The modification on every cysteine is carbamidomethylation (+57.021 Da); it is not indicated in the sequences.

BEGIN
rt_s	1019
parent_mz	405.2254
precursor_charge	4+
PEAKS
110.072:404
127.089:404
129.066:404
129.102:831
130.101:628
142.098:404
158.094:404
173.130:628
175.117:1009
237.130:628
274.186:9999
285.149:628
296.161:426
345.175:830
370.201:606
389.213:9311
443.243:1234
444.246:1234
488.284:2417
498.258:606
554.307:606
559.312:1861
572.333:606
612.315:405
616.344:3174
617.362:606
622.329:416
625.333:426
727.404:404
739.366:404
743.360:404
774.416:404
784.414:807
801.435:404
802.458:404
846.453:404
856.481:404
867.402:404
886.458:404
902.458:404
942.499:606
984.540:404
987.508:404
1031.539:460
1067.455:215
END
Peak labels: y_1 175.117 | y_2 274.186 | y_3 389.213 | y_4 488.284 | y_5 559.312 | y_6 616.344 | b_3 345.175 | b_4 444.246 | b_5 572.333 | y_1-NH3 158.094 | b_7-H2O 784.414 | b_8-NH3 886.458 | b_8-H2O(2+) 443.243 | b_9-H2O 984.540 | internal GA 129.066
ID: KTDVKTETVGAVDVR 0.99
Mods: none | Formula: C68H120N20O25 | Theoretical neutral mass: 1616.8733 Da | Bond coverage: 9 of 14 | Neutral mass: 1616.872 Da

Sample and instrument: The biological source of the sample is Cyprinus carpio. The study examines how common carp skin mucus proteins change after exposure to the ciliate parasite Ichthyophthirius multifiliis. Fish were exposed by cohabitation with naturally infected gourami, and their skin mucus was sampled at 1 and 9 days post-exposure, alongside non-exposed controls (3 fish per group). Conditions of this sample: material: skin mucus; treatment: non-exposed control; group: non-exposed control. Peptides were produced with trypsin as the protease. Acquired on TripleTOF 5600.